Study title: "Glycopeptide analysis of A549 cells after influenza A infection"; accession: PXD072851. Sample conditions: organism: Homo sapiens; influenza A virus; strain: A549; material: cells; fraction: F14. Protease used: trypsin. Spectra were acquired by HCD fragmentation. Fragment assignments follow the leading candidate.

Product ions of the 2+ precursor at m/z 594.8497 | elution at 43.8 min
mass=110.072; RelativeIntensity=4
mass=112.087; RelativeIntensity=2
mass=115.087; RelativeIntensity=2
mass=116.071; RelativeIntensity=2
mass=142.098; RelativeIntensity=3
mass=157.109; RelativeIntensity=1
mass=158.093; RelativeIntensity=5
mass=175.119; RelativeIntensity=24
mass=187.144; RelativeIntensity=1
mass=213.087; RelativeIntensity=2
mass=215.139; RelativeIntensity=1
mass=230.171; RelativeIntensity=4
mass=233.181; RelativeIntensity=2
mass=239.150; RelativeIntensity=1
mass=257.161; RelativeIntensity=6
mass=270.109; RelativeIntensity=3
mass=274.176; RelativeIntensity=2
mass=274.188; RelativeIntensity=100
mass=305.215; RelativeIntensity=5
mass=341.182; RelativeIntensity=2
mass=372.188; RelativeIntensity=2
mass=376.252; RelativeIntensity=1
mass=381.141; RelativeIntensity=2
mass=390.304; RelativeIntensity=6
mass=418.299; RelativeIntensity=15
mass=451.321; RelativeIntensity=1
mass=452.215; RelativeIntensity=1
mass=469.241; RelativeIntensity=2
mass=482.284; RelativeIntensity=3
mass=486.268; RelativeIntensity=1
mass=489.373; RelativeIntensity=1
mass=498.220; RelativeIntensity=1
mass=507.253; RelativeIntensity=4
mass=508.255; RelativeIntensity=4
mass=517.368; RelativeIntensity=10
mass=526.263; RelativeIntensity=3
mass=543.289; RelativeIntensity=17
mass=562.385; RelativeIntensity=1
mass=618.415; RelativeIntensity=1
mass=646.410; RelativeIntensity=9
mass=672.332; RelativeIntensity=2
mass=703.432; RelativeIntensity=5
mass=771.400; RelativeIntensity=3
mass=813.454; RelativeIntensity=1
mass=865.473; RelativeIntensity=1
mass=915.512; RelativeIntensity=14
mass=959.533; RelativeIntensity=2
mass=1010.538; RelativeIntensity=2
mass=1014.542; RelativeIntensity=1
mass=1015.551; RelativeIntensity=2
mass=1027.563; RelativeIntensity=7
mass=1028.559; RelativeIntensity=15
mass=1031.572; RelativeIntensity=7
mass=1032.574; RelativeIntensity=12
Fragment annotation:
175.12	y1 +R
274.19	y2 +V
486.27	y4 +PD
543.29	y5 +G
672.33	y6 +E
771.40	y7 +V
418.30	b1 +(tmtpro)-L
517.37	b2 +V
646.41	b3 +E
703.43	b4 +G
915.51	b6 +PD
157.11	y1-H2O
158.09	y1-NH3
257.16	y2-NH3
372.19	y3-NH3
469.24	y4-NH3
526.26	y5-NH3
390.30	a1
489.37	a2
618.42	a3
213.09	internal PD
270.11	internal GPD
112.09	immonium R-NH3
305.22	intact tag
Sequences that fit: {"(tmtpro)-LVEGPDVR": "almost certain, 99%"}
Mods: a TMTpro tag on the N-terminus; Formula: C46[13C]7H90N12[15N]2O16; Calculated monoisotopic mass: 1187.6835 Da; Explained intensity: 73%; Protein match: Malonyl-CoA decarboxylase, mitochondrial (MLYCD, O95822); Protein positions: 169-176; Precursor neutral mass: 1187.685 Da